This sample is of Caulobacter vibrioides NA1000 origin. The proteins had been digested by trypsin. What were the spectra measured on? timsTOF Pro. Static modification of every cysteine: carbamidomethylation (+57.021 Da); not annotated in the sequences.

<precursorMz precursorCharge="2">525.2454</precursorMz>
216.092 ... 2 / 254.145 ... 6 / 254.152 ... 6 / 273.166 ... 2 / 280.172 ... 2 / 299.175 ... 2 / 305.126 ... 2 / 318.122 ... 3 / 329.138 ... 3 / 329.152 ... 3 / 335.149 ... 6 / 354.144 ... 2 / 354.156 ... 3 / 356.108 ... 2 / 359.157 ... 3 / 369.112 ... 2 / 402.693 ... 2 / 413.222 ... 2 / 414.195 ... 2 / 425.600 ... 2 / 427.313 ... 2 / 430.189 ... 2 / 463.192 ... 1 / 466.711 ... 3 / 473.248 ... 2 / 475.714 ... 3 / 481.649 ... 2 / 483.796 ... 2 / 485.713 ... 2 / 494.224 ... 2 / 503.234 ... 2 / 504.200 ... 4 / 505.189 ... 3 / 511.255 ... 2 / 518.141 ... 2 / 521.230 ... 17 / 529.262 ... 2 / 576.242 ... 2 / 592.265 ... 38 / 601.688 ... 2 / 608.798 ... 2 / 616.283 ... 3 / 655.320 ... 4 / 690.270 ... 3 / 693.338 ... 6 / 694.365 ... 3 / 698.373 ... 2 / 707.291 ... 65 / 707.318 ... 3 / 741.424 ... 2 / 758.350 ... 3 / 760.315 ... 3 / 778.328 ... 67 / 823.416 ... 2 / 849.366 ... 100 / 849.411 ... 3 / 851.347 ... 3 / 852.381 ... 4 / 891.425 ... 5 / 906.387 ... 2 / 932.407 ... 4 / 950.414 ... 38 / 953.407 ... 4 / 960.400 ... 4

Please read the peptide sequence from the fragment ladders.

Precursor m/z 525.2454 at 2+ works out to 1048.476 Da neutral mass.

y ladder, read from the C-terminal end, beginning with water plus a proton (19.018):
y2 335.149: +316.131 = a gap, perhaps C(+57.02) + R
y3 521.230: +186.081 = W
y4 592.265: +71.035 = A
y5 707.291: +115.026 = D
y6 778.328: +71.037 = A
y7 849.366: +71.038 = A
y8 950.414: +101.048 = T
Last y ion to whole peptide (MH+): 99.07 = V

Sequence with mass gaps: VTAADAW(316.131 Da).

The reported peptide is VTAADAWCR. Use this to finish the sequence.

C[+57.0215]R weighs 316.132, for the gap of 316.131.
Its calculated mass is 1048.476 Da, and the precursor gives 1048.476.

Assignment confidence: 99%
Fragment assignments:
* 335.149 = y2
* 521.230 = y3
* 592.265 = y4
* 707.291 = y5
* 778.328 = y6
* 849.366 = y7
* 950.414 = y8
* 475.714 = y8++
* 529.262 = b6
* 318.122 = y2-NH3
* 504.200 = y3-NH3
* 690.270 = y5-NH3
* 760.315 = y6-H2O
* 932.407 = y8-H2O
* 254.152 = b3-H2O
* 511.255 = b6-H2O
* 359.157 = internal TAAD